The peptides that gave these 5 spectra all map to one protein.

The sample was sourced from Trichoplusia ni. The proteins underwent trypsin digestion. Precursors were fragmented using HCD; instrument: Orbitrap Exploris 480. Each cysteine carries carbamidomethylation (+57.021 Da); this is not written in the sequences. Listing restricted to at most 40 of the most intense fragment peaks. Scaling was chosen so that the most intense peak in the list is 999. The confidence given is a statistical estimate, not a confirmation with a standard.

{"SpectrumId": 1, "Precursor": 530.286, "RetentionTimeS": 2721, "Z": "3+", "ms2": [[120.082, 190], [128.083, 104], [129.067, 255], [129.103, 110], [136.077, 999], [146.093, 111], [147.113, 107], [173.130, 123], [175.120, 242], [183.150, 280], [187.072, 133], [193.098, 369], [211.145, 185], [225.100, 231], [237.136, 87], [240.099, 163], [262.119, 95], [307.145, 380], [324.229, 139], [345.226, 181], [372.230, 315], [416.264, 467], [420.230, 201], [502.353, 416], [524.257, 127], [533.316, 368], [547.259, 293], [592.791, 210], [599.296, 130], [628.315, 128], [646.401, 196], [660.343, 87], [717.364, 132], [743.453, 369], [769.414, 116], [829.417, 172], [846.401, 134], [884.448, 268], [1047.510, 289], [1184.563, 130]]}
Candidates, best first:
1. KMTDAIGEPILLCK | firm
Annotation: 147.113 [y1]; 307.145 [y2]; 420.230 [y3]; 533.316 [y4]; 646.401 [y5]; 743.453 [y6]; 372.230 [y6²⁺]; 547.259 [b5]; 660.343 [b6]; 717.364 [b7]; 846.401 [b8]; 129.103 [y1-H2O]; 324.229 [int. PIL]

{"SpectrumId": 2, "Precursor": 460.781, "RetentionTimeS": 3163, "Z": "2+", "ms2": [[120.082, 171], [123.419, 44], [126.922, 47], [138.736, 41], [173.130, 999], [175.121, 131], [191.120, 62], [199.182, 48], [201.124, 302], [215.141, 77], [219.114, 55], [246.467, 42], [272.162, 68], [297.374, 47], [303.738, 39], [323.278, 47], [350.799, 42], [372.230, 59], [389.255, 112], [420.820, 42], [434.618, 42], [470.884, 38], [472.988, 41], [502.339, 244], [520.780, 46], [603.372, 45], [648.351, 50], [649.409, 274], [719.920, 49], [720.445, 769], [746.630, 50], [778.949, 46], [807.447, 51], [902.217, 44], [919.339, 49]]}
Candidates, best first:
1. SLAFLTLR | firm
Annotation: 175.121 [y1]; 389.255 [y3]; 502.339 [y4]; 649.409 [y5]; 720.445 [y6]; 201.124 [b2]; 272.162 [b3]; 372.230 [y3-NH3]; 173.130 [a2]; 191.120 [int. AF-CO]; 215.141 [int. LT]; 219.114 [int. AF]; 120.082 [F immonium]

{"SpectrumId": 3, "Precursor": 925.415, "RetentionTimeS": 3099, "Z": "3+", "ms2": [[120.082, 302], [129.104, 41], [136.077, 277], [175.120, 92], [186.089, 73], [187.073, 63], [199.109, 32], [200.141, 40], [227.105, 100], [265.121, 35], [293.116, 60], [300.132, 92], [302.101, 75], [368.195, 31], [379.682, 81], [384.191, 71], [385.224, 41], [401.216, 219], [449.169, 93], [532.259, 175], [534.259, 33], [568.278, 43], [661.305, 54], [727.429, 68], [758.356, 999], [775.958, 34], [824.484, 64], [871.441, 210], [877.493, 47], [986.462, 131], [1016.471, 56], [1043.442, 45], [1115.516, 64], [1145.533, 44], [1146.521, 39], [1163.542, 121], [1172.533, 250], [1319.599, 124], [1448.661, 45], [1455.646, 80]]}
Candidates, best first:
1. ANNITKDDGSFYEFGEDIPEMPER | firm
Annotation: 175.120 [y1]; 401.216 [y3]; 532.259 [y4]; 661.305 [y5]; 758.356 [y6]; 379.682 [y6²⁺]; 871.441 [y7]; 986.462 [y8]; 1115.516 [y9]; 1172.533 [y10]; 1319.599 [y11]; 186.089 [b2]; 300.132 [b3]; 1016.471 [b10]; 1163.542 [b11]; 1455.646 [b13]; 384.191 [y3-NH3]; 1145.533 [b11-H2O]; 1146.521 [b11-NH3]; 187.073 [int. GE]; 199.109 [int. PE-CO]; 227.105 [int. PE]; 265.121 [int. YE-CO]; 293.116 [int. YE]; 302.101 [int. GED]; 449.169 [int. FGED]; 120.082 [F immonium]; 136.077 [Y immonium]

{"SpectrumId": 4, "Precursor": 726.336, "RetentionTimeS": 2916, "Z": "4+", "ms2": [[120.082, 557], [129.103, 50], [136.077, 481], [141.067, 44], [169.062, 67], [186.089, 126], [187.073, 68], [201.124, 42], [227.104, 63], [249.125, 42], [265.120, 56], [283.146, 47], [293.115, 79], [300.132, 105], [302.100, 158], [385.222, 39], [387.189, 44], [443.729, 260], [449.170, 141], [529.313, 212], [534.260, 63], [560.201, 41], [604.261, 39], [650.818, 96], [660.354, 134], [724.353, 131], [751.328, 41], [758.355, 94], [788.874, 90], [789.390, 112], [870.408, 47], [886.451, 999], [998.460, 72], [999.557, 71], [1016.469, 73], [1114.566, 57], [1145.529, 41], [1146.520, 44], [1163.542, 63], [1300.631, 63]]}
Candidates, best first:
1. ANNITKDDGSFYEFGEDIPEMPERK | firm
Annotation: 529.313 [y4]; 660.354 [y5]; 886.451 [y7]; 443.729 [y7²⁺]; 1114.566 [y9]; 1300.631 [y11]; 650.818 [y11²⁺]; 724.353 [y12²⁺]; 788.874 [y13²⁺]; 870.408 [y14²⁺]; 186.089 [b2]; 300.132 [b3]; 1016.469 [b10]; 1163.542 [b11]; 129.103 [y1-H2O]; 169.062 [b2-NH3]; 998.460 [b10-H2O]; 1145.529 [b11-H2O]; 1146.520 [b11-NH3]; 187.073 [int. GE]; 227.104 [int. PE]; 265.120 [int. YE-CO]; 293.115 [int. YE]; 302.100 [int. GED]; 449.170 [int. FGED]; 120.082 [F immonium]; 136.077 [Y immonium]

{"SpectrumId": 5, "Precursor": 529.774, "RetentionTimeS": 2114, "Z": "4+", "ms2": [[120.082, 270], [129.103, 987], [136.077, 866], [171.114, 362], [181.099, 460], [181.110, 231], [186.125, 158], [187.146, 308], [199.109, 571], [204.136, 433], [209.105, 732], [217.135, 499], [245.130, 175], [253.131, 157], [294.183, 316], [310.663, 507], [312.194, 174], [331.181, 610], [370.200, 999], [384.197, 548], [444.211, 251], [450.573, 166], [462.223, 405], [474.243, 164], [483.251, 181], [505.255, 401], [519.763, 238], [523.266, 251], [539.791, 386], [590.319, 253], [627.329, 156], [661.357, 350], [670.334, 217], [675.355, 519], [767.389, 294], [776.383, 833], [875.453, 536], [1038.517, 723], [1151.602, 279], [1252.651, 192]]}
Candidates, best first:
1. HAGKEPFPTIYVDAKEEGK | firm
Annotation: 204.136 [y2]; 462.223 [y4]; 590.319 [y5]; 661.357 [y6]; 331.181 [y6²⁺]; 776.383 [y7]; 875.453 [y8]; 1038.517 [y9]; 519.763 [y9²⁺]; 1151.602 [y10]; 1252.651 [y11]; 675.355 [y12²⁺]; 450.573 [y12³⁺]; 209.105 [b2]; 523.266 [b5]; 310.663 [b6²⁺]; 767.389 [b7]; 384.197 [b7²⁺]; 483.251 [b9²⁺]; 539.791 [b10²⁺]; 129.103 [y1-H2O]; 186.125 [y2-H2O]; 444.211 [y4-H2O]; 505.255 [b5-H2O]; 253.131 [b5-H2O²⁺]; 474.243 [b9-H2O²⁺]; 181.110 [a2]; 171.114 [int. PT-CO]; 181.099 [int. PT-H2O]; 199.109 [int. PT]; 217.135 [int. PF-CO]; 245.130 [int. PF]; 294.183 [int. PTI-H2O]; 312.194 [int. PTI]; 120.082 [F immonium]; 136.077 [Y immonium]

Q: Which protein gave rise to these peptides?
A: Asparagine--tRNA ligase, cytoplasmic (LOC113503013, A0A7E5WIQ6).

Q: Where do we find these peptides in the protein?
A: HAGKEPFPTIYVDAKEEGK (41-59), SLAFLTLR (149-156), ANNITKDDGSFYEFGEDIPEMPER (408-431), ANNITKDDGSFYEFGEDIPEMPERK (408-432), KMTDAIGEPILLCK (432-445).

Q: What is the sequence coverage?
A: 65 of 554 residues; coverage 12%.